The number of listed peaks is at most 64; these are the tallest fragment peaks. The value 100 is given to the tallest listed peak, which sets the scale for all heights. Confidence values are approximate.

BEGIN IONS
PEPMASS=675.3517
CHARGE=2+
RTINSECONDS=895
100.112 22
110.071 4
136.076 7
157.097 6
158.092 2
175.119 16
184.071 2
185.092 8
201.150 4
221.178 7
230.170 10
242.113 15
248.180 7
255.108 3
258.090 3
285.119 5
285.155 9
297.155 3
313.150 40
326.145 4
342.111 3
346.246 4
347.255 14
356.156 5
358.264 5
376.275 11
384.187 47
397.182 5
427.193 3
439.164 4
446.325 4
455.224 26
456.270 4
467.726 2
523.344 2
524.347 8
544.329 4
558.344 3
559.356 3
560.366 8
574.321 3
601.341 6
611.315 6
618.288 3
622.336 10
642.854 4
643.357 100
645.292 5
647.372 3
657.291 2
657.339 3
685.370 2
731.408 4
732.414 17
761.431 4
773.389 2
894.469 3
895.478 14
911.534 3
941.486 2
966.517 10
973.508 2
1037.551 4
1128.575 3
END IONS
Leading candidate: [+229.1629]-M[+15.9949]VTGDNAAIGR - good, 90%
Chemical formula: C52[13C]4H97N16[15N]O19S | Precursor error: -6.2 ppm | Bonds covered: 4 of 10 | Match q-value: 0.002 | Order taken from the database: V2-T3, G4-D5, N6-G10
Explained peaks: 158.092 -> y1-NH3, 175.119 -> y1, 230.170 -> intact tag, 601.341 -> y6, 643.357 -> precursor-CH4SO^2, 685.370 -> b5-CH4SO, 773.389 -> y8, 941.486 -> b8-CH4SO, 973.508 -> y10

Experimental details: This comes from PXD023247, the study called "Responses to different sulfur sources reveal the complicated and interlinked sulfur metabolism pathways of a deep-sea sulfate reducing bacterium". The sample was obtained from Oceanidesulfovibrio marinus. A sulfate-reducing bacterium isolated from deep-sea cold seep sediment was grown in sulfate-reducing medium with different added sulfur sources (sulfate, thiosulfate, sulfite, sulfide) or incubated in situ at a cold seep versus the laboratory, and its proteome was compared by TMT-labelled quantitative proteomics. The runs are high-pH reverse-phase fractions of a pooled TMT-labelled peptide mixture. Sample conditions: run type: fraction series; strain: CS1; material: cells. Peptides were generated by digestion with trypsin. Spectra from Q Exactive Plus, fragmentation method HCD.